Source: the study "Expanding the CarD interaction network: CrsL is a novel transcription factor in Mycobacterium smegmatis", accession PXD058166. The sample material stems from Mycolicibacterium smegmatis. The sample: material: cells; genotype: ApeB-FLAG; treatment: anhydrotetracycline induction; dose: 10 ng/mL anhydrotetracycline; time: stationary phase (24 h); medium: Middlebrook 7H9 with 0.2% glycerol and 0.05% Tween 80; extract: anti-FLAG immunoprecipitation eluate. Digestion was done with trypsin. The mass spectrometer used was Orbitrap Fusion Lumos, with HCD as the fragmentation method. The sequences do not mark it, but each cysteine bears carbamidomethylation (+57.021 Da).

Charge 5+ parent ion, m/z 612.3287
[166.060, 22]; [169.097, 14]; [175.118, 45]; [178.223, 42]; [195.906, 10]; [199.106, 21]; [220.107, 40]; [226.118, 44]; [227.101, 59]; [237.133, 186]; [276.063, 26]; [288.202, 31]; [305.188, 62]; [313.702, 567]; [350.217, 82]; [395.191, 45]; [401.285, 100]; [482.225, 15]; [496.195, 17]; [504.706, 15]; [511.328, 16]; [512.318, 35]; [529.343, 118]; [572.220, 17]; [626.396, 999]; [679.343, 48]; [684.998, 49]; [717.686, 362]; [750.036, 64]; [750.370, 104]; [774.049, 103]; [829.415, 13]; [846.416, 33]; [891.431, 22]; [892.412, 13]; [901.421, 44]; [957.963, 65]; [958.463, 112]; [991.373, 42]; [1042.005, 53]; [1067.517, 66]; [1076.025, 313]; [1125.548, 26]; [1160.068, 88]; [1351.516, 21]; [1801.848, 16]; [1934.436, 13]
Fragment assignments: 175.118: y1; 288.202: y2; 401.285: y3; 529.343: y4; 626.396: y5; 313.702: y5²⁺; 237.133: b2; 350.217: b3; 846.416: b7; 679.343: b18³⁺; 1076.025: b19²⁺; 717.686: b19³⁺; 750.036: b20³⁺; 1160.068: b21²⁺; 512.318: y4-NH3; 305.188: y5-NH3²⁺; 1067.517: b19-NH3²⁺; 169.097: int(PA); 226.118: int(PQ); 750.370: b20³⁺ isotope
Interpretation: VHLYDAFGYKESDRVIAADPAIPQLLR (confidence 90%)
PTMs: none
Elemental formula: C140H217N37O40
Monoisotopic mass: 3056.6084 Da
Precursor error: -0.4 ppm
Explained intensity: 78%
Organism: Mycolicibacterium smegmatis